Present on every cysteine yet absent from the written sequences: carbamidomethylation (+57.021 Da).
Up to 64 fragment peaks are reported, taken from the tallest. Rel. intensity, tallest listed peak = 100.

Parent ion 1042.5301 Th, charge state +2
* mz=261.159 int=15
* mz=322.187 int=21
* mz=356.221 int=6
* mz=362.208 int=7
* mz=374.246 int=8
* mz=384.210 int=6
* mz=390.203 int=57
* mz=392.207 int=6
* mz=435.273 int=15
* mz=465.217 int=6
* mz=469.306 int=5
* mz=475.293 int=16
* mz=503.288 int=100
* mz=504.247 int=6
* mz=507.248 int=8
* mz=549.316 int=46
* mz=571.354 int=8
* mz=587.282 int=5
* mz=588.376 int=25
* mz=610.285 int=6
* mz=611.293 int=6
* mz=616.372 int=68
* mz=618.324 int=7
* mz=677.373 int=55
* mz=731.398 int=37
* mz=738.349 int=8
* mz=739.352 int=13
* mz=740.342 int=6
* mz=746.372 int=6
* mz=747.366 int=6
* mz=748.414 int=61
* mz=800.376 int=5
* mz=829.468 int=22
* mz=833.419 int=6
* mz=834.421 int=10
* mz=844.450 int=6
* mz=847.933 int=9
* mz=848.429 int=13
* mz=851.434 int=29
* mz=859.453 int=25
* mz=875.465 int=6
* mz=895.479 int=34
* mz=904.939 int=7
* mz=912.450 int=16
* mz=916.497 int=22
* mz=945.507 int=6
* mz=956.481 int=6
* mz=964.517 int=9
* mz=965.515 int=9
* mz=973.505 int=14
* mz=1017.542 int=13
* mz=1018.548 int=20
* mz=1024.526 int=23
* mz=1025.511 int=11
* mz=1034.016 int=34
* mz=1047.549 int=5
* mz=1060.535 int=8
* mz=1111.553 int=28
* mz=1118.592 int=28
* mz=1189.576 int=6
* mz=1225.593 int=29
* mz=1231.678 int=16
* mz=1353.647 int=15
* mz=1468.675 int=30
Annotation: 503.288 b4 | 616.372 b5 | 748.414 y6 | 390.203 b3 | 677.373 y5 | 549.316 y4 | 731.398 b6 | 895.479 y7 | 1034.016 p-NH3++ | 1468.675 y12 | 1225.593 y10 | 1111.553 y9 | 588.376 a5 | 859.453 b7 | 1024.526 y8 | 322.187 y2 | 475.293 a4 | 912.450 y15++ | 435.273 y3 | 261.159 b2 | 1353.647 y11 | 973.505 b8 | 848.429 y14++ 13C | 847.933 y14++ | 1060.535 b9 | 362.208 a3 | 1189.576 b10 | 356.221 internal LEL | 945.507 a8 | 956.481 b8-NH3 | 504.247 y8-NH3++ | 469.306 internal LELI
Best match: FLELIDQNSEFAQNLFR (0.99)
Modified residues: none
Elemental formula: C95H142N24O29
Precursor mass error: +3.9 ppm
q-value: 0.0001
Order taken from the database: F1-L2, F16-R17

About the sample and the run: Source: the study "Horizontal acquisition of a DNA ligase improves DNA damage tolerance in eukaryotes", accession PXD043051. Sample source (organism): Adineta vaga. Sample conditions: material: whole animal soluble protein extract. Proteolysis: trypsin. Source instrument: timsTOF Pro.